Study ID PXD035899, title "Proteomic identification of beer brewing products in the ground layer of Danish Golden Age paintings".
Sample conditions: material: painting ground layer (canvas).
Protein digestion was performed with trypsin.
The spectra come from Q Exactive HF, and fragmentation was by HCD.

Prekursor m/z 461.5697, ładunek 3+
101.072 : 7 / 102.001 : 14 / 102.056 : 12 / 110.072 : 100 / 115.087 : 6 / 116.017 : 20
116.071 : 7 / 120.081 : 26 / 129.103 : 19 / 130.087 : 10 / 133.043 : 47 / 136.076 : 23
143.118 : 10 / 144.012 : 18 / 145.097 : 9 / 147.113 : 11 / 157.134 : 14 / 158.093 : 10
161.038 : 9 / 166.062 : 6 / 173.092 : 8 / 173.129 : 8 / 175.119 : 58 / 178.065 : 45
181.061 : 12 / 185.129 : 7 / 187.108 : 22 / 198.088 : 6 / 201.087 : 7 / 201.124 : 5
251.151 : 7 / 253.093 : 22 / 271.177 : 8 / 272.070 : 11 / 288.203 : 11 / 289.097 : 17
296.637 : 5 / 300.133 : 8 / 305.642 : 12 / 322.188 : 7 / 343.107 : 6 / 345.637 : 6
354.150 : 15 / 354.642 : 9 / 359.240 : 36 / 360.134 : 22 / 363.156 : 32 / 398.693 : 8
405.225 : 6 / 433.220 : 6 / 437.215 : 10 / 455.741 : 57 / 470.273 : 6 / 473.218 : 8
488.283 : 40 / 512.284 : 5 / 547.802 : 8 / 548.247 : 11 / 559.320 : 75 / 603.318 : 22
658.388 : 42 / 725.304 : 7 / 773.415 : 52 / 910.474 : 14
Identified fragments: 110.072 [immonium H] | 559.320 [y5] | 175.119 [y1] | 455.741 [y8^2+] | 773.415 [y7] | 133.043 [a1] | 658.388 [y6] | 488.283 [y4] | 359.240 [y3] | 363.156 [b6^2+] | 360.134 [b3] | 253.093 [int. HN(deam)] | 603.318 [y11-NH3^2+] | 289.097 [b2] | 354.150 [b6-H2O^2+] | 157.134 [int. AI-CO] | 910.474 [y8] | 305.642 [b5^2+] | 102.056 [immonium E] | 272.070 [b2-NH3] | 288.203 [y2] | 548.247 [b10^2+] | 158.093 [y1-NH3] | 437.215 [int. AIHN(deam)] | 354.642 [b6-NH3^2+] | 271.177 [y2-NH3] | 473.218 [b4] | 547.802 [y10^2+] | 173.092 [int. AE-CO] | 322.188 [int. AIH] | 251.151 [int. IH] | 201.087 [int. AE] | 101.072 [immonium Q] | 725.304 [b6] | 185.129 [int. AI] | 343.107 [b3-NH3] | 470.273 [y4-H2O] | 512.284 [y9^2+] | 296.637 [b5-H2O^2+]
Peptide candidates:
* C(cam)QAIHN(deam)VAEAIR: 0.99
PTMs: carbamidomethylation on C1 and deamidation on N6; Chemical formula: C57H95N19O19S; Precursor mass error: +7.2 ppm; Matched intensity: 73%; Cleavages seen: 10 of 11; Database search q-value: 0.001